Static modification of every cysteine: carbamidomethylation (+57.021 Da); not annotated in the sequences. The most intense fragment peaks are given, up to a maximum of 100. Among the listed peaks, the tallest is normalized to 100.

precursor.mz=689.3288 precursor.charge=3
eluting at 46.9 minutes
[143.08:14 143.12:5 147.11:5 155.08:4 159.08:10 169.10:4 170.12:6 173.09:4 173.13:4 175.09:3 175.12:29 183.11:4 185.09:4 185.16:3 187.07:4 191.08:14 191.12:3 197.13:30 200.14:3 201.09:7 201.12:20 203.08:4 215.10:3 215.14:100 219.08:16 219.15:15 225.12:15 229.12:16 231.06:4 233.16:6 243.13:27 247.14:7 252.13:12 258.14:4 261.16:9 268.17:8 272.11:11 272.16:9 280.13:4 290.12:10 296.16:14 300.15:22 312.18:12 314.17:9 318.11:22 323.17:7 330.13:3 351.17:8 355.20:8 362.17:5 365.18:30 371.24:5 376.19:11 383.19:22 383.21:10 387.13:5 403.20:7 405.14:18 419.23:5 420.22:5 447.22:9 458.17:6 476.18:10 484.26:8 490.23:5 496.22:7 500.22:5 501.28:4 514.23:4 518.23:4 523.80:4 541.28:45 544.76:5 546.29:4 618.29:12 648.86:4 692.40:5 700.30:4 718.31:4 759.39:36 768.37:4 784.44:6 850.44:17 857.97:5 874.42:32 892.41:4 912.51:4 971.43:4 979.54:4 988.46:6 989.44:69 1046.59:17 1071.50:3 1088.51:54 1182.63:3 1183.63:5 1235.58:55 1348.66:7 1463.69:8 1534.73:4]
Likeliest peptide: ELASMADIFVN[+0.9840]DAFGTAHR, 0.98
Mods: deamidation on N11
Molecular formula: C90H136N24O30S
Calculated mass: 2064.9575 Da
Matched intensity: 72%
Backbone bonds with an ion: 15 of 18
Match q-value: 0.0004
Protein's organism: Thermoclostridium stercorarium
Measured neutral mass: 2064.965 Da
Matched peaks: 175.12 [y1], 312.18 [y2], 383.21 [y3], 484.26 [y4], 541.28 [y5], 759.39 [y7], 874.42 [y8], 989.44 [y9], 1088.51 [y10], 544.76 [y10 2+], 1235.58 [y11], 618.29 [y11 2+], 1348.66 [y12], 1463.69 [y13], 1534.73 [y14], 243.13 [b2], 314.17 [b3], 718.31 [b7], 971.43 [y9-H2O], 225.12 [b2-H2O], 296.16 [b3-H2O], 383.19 [b4-H2O], 514.23 [b5-H2O], 700.30 [b7-H2O], 215.14 [a2], 155.08 [internal TA-H2O], 159.08 [internal AS], 173.09 [internal TA], 175.09 [internal MA-CO], 187.07 [internal AD], 191.08 [internal SM-CO], 201.12 [internal DI-CO], 203.08 [internal MA], 215.10 [internal VN[+0.9840]], 219.08 [internal SM], 219.15 [internal FV-CO], 229.12 [internal DI], 231.06 [internal N[+0.9840]D], 233.16 [internal IF-CO], 247.14 [internal FV], 261.16 [internal IF], 272.11 [internal ASM-H2O], 272.16 [internal LAS], 290.12 [internal ASM], 300.15 [internal ADI], 318.11 [internal MAD], 330.13 [internal VN[+0.9840]D], 362.17 [internal FVN[+0.9840]], 376.19 [internal DIF], 403.20 [internal LASM], 405.14 [internal SMAD], 447.22 [internal ADIF]

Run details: Recorded for this sample: organism: SEM1b microbial consortium (Ruminiclostridium thermocellum, Coprothermobacter proteolyticus, Methanothermobacter thermautotrophicus and others); material: cells from culture; medium: spruce cellulose medium; time: 13 h. The protease used was trypsin. MS2 spectra: HCD, acquired on Q Exactive.